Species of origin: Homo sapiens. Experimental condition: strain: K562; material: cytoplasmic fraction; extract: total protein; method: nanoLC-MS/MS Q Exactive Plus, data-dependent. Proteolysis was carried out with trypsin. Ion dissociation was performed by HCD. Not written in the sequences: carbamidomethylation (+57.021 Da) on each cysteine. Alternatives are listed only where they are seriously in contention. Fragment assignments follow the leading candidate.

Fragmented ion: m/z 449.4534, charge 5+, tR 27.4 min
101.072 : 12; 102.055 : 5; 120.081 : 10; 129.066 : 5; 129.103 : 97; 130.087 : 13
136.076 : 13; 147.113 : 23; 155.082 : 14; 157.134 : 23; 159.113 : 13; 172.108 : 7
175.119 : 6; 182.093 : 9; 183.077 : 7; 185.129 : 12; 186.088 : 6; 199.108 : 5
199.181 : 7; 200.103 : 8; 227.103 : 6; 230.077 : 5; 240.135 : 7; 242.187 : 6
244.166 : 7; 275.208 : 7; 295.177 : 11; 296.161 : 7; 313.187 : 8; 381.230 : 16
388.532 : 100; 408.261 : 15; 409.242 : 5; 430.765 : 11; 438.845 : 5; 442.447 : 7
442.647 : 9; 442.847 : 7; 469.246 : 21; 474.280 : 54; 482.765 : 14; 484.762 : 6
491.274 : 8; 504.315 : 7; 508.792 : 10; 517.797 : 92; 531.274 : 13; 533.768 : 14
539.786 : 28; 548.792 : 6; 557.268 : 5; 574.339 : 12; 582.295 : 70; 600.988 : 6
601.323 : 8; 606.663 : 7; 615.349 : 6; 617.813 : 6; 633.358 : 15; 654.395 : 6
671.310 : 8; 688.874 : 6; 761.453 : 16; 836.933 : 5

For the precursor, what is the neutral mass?
From (m/z − 1.00728) × 5 we get 2242.231 Da.

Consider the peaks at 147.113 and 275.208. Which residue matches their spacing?
Delta = 128.095; match: lysine (K) (residue mass 128.095).

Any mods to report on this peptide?
No.

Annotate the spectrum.
147.113 [y1], 275.208 [y2], 504.315 [y4], 633.358 [y5], 761.453 [y6], 381.230 [y6^2], 430.765 [y7^2], 474.280 [y8^2], 517.797 [y9^2], 574.339 [y10^2], 688.874 [y12^2], 606.663 [y16^3], 200.103 [b2], 313.187 [b3], 548.792 [b10^2], 129.103 [y1-18], 130.087 [y1-17], 615.349 [y5-18], 508.792 [y9-18^2], 836.933 [y15-17^2], 182.093 [b2-18], 183.077 [b2-17], 295.177 [b3-18], 296.161 [b3-17], 408.261 [b4-18], 409.242 [b4-17], 482.765 [b9-18^2], 539.786 [b10-18^2], 101.072 [a1], 172.108 [a2], 157.134 [AL-28 internal], 185.129 [AL internal], 186.088 [QG internal], 230.077 [DN internal], 242.187 [LK internal], 102.055 [immonium E]

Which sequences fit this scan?
QALLKQGQDNLSSVKETQKK
Conf.: 0.99
Competing matches: none in contention

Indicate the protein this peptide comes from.
Endoplasmic reticulum resident protein 29 (ERP29, P30040), residues 178 to 197.

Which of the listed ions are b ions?
b2, b3 and b10.